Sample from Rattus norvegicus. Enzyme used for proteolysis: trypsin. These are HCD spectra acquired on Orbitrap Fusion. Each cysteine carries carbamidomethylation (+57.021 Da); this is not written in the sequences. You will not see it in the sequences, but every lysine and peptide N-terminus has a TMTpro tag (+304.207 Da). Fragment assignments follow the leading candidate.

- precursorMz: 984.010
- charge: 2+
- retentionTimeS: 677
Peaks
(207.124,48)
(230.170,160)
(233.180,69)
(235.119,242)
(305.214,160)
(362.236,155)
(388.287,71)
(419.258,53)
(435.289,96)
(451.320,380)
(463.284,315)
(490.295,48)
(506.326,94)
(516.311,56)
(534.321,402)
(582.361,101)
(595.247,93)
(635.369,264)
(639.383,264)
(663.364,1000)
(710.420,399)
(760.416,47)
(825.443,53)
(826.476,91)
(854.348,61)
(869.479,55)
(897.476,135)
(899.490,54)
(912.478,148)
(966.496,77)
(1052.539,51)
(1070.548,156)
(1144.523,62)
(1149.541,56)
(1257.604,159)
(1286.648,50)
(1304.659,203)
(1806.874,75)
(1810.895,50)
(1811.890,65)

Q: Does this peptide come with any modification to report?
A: No, nothing to report.

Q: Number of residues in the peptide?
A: It contains 14 residues.

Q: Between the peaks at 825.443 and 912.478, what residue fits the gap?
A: They sit 87.035 apart, and that matches serine (S) (residue mass 87.032).

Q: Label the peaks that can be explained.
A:
mz,ion
451.320,y1 +K
582.361,y2 +M
639.383,y3 +G
710.420,y4 +A
825.443,y5 +D
912.478,y6 +S
1070.548,y8 +SA
1304.659,y10 +PH
362.236,b1 +G
463.284,b2 +T
534.321,b3 +A
663.364,b4 +E
760.416,b5 +P
897.476,b6 +H
1257.604,b10
1052.539,y8-H2O
1286.648,y10-H2O
516.311,b3-H2O
966.496,b7-H2O
435.289,a2
506.326,a3
635.369,a4
869.479,a6
207.124,internal PH-CO
235.119,internal PH
595.247,internal PHSASD
305.214,tag ion

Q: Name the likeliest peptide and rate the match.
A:
1) GTAEPHSASDAGMK | 99%

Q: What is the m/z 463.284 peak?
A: The signal at m/z 463.284 is annotated b2: the first 2 residues (GT), charge 1+.

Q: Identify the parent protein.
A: Lysophosphatidylserine lipase ABHD12 (Abhd12, Q6AYT7), residues 46 to 59 (not unique: other genes encoding it, 1).